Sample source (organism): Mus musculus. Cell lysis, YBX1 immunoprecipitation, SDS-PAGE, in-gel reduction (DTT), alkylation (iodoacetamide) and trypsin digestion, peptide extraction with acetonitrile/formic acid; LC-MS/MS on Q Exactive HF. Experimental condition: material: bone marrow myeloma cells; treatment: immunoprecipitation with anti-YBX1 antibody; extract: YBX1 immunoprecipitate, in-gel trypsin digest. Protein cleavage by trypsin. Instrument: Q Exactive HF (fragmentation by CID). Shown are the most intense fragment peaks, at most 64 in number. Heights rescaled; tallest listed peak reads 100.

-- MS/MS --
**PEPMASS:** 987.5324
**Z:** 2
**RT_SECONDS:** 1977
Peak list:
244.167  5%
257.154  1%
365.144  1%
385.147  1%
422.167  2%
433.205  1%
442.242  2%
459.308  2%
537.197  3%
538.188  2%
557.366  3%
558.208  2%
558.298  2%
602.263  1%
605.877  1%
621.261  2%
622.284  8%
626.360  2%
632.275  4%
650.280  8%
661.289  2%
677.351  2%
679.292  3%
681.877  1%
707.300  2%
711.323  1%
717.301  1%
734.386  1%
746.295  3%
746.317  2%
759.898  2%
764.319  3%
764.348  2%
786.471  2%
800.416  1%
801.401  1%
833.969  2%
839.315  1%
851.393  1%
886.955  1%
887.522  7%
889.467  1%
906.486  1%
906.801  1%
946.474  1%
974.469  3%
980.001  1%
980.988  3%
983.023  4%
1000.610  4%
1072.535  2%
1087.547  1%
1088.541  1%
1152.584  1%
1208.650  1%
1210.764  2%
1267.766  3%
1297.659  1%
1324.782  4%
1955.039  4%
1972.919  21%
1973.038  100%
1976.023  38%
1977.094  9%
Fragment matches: {"y2": 244.167, "y5": 557.366, "y7": 786.471, "y8": 887.522, "y9": 1000.610, "y11": 1210.764, "y11++": 605.877, "y12": 1267.766, "y13": 1324.782, "b3": 365.144, "b4": 422.167, "b5": 537.197, "b6": 650.280, "b7": 707.300, "b8": 764.319, "b10": 974.469, "b11": 1087.547, "b6-H2O": 632.275, "b8-H2O": 746.317, "a6": 622.284, "b11 M+1": 1088.541}
Leading candidate: (+57.02)-GSYGDLGGPIITTQVTIPK
Reliability: moderate, 70%
Next best: anything else (very low, 30%)